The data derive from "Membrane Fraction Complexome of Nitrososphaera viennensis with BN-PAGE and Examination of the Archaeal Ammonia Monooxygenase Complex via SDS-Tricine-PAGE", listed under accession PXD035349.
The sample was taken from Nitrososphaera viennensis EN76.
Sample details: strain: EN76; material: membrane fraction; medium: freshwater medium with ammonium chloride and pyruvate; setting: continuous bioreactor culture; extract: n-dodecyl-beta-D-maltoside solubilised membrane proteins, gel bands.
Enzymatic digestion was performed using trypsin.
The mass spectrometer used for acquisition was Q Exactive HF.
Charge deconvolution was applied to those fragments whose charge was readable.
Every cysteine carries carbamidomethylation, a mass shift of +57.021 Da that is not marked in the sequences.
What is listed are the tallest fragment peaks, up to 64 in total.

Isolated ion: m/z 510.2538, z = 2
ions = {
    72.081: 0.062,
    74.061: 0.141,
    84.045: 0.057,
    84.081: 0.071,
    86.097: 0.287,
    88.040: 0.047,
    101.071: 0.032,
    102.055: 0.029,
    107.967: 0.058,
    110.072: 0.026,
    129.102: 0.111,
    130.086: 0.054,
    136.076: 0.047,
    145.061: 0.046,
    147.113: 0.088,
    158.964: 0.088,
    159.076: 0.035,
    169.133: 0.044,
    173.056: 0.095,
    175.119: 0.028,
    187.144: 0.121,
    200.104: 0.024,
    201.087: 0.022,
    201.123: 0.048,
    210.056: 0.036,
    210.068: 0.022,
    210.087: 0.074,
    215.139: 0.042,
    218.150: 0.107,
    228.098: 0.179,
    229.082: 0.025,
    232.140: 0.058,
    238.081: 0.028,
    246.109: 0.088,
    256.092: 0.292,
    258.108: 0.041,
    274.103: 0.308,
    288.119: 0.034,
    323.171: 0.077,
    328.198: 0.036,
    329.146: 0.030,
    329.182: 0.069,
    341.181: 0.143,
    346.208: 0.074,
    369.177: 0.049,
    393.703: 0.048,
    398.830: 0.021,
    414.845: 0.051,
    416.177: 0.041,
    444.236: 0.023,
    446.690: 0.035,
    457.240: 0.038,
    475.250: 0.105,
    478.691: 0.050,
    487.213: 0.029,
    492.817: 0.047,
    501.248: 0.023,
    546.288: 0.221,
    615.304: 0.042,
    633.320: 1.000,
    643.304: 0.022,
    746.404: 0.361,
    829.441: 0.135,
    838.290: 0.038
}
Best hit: DGTLSAEQAK
Est. probability: 0.99
Modifications: none
Precursor error: -0.1 ppm
Explained intensity: 77%
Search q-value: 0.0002
From protein: Putative iron/lead transporter (NVIE_013460, A0A060HJ83)
Organism: Nitrososphaera viennensis
Precursor neutral mass: 1018.493 Da
Stretches of unproven order: D1-G2
Fragment ions:
- 147.113: y1
- 218.150: y2
- 346.208: y3
- 475.250: y4
- 546.288: y5
- 633.320: y6
- 746.404: y7
- 173.056: b2
- 274.103: b3
- 129.102: y1-H2O
- 130.086: y1-NH3
- 201.123: y2-NH3
- 328.198: y3-H2O
- 329.182: y3-NH3
- 457.240: y4-H2O
- 615.304: y6-H2O
- 829.441: y8-H2O
- 256.092: b3-H2O
- 369.177: b4-H2O
- 88.040: a1
- 145.061: a2
- 246.109: a3
- 501.248: parent-H2O²⁺
- 159.076: int GT
- 187.144: int TL-CO
- 200.104: int QA
- 201.087: int AE
- 215.139: int TL
- 258.108: int EQ
- 288.119: int SAE
- 329.146: int AEQ
- 416.177: int SAEQ
- 74.061: T immonium
- 84.045: E-H2O immonium
- 84.081: K-NH3 immonium
- 86.097: L/I immonium
- 101.071: Q immonium
- 102.055: E immonium